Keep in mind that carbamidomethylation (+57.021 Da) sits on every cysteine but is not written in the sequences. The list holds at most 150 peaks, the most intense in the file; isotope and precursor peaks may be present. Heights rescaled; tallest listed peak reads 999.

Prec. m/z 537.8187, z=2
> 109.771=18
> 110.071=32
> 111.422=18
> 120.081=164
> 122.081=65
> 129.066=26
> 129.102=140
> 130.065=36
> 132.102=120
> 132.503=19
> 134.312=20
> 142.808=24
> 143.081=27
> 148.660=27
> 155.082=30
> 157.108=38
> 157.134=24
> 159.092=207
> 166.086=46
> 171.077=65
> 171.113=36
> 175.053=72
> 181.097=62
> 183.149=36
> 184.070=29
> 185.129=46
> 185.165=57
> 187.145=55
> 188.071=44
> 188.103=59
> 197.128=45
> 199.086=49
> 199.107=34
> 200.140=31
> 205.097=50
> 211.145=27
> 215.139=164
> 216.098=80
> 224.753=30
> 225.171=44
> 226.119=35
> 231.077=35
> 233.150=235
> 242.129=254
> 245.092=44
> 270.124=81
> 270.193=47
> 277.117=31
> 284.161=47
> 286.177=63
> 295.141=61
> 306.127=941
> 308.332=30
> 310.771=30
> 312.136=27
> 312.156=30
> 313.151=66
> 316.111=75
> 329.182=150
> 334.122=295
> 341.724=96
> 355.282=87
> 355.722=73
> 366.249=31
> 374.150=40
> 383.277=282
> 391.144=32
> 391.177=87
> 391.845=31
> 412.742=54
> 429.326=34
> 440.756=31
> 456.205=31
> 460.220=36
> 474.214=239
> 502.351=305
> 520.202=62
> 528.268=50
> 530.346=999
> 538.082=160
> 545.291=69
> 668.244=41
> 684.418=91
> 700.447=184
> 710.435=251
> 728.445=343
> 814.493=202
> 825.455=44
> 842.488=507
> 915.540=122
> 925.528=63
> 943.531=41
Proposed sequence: RIIFPTNTL [near certain]
PTMs: none; Formula: C50H83N13O13; Precursor error: -0.4 ppm; Observed mass: 1073.623 Da; Order taken from the database: R1-I2, P5-T6
Peak labels: b4 = 530.346, b7 = 842.488, b6 = 728.445, a4 = 502.351, b3 = 383.277, b6-H2O = 710.435, y2 = 233.150, a7 = 814.493, a6 = 700.447, y2-H2O = 215.139, immonium F = 120.081, y3-H2O = 329.182, a8 = 915.540, y1 = 132.102, a3 = 355.282, int(TN) = 216.098, b6-H2O++ = 355.722, y5 = 545.291, int(PTN) = 313.151, b8-H2O = 925.528, int(PT-H2O) = 181.097, int(PTN-H2O) = 295.141, int(TN-CO) = 188.103, b7-H2O++ = 412.742, y5-NH3 = 528.268, b2 = 270.193, b7-NH3 = 825.455, b8 = 943.531, int(PT-CO) = 171.113, int(FPTN) = 460.220, int(PT) = 199.107, b3-NH3 = 366.249

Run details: The sample was taken from Caenorhabditis elegans. Sample conditions: strain: syp-4::ha(ie29); gfp::cosa-1(meIs8); genotype: HA-tagged SYP-4, GFP-tagged COSA-1; material: meiotic nuclei from germline; time: young adult (48 hours after L1); medium: peptone-enriched nematode growth medium with E. coli OP50; treatment: bait: anti-HA antibody (SYP-4::HA); extract: anti-HA immunoprecipitation, in-gel digestion. Digested with chymotrypsin.